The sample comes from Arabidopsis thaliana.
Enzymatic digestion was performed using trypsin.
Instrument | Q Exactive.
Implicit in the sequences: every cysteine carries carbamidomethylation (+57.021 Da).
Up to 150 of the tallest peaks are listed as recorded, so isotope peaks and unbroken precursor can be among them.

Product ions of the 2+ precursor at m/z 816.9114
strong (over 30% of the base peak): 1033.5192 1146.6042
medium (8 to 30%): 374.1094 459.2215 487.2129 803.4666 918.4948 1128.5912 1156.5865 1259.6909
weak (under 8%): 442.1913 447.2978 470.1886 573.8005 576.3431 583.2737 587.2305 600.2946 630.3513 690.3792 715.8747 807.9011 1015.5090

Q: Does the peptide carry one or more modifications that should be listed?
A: No, none.

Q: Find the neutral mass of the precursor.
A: 1631.808 Da, where the mass equals 2 times (m/z − 1.00728).

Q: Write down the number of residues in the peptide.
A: It contains 15 residues.

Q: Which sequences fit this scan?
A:
- SDGNILDDLNEATKK (high, 99%)

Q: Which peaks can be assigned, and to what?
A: 1146.60 [y10], 1033.52 [y9], 1259.69 [y11], 918.49 [y8], 487.21 [b5], 1128.59 [y10-H2O], 803.47 [y7], 459.22 [a5], 470.19 [b5-NH3], 1015.51 [y9-H2O], 715.87 [y13^2], 807.90 [precursor-H2O^2], 690.38 [y6], 447.30 [y4], 573.80 [y10^2], 576.34 [y5], 630.35 [y11^2], 600.29 [b6], 583.27 [b6-NH3]

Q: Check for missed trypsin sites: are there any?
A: Missed cleavage count: 1; located after K14.